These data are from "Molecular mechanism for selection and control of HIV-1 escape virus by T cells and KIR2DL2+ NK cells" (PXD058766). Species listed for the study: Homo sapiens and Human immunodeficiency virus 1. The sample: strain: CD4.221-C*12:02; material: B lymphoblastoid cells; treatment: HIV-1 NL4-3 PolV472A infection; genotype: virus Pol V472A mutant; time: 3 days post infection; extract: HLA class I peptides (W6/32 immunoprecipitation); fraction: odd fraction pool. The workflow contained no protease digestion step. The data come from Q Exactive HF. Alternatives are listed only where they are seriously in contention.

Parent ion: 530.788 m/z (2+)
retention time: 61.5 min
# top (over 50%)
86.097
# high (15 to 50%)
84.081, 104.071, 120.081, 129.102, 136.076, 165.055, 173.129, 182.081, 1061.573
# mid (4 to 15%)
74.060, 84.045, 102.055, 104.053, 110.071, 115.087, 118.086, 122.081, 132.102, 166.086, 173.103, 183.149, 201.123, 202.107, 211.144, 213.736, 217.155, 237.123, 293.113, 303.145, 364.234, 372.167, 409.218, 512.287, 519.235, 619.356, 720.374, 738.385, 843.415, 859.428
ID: SIHVSLLEY
Certainty: 0.90
Intensity explained: 45%
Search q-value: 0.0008
Source protein: Protein-arginine deiminase type-2 (PADI2, Q9Y2J8)
Residues: 267-275
Organism: Homo sapiens
Residues the ladder does not order: S1-I2, H3-E8
Labelled peaks: 84.045 [imm E-H2O]; 86.097 [imm L/I]; 102.055 [imm E]; 110.071 [imm H]; 136.076 [imm Y]; 173.129 [a2+]; 182.081 [y1+]; 201.123 [b2+]; 293.113 [y2-H2O+]; 619.356 [b6-H2O+]